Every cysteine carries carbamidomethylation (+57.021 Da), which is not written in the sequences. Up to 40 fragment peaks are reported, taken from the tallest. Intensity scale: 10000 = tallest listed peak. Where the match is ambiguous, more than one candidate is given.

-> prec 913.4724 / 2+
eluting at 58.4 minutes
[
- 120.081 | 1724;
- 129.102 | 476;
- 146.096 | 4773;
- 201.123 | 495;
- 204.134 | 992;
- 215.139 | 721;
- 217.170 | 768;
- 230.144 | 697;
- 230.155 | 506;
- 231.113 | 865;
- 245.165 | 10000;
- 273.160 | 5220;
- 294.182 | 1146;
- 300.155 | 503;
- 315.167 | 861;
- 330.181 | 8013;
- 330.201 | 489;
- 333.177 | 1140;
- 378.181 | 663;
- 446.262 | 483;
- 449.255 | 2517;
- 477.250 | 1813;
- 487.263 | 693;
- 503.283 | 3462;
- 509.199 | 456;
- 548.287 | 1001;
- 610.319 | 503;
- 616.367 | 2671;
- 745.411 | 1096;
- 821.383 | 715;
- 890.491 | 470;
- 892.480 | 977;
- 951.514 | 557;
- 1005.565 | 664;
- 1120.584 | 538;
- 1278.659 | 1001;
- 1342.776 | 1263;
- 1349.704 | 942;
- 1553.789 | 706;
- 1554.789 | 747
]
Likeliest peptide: (+26.02)-VFGFASADLFEIGLEGK (confidence 90%)
Mods: an acetaldehyde adduct on the N-terminus; Theoretical neutral mass: 1824.9298 Da; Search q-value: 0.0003; Precursor neutral mass: 1824.930 Da
Peak identities: F immonium (120.081); y1-H2O (129.102); y2 (204.134); a2 (245.165); b2 (273.160); int. ADL (300.155); y3-H2O (315.167); b3 (330.181); y3 (333.177); y4 (446.262); a4 (449.255); b4 (477.250); y5 (503.283); b5 (548.287); y6 (616.367); y7 (745.411); b8 (821.383); y8 (892.480); y9 (1005.565); y10 (1120.584); y12 (1278.659); y13 (1349.704); y15 (1553.789); y15 iso1 (1554.789)

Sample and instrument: The proteins underwent trypsin digestion. Instrument: Q Exactive.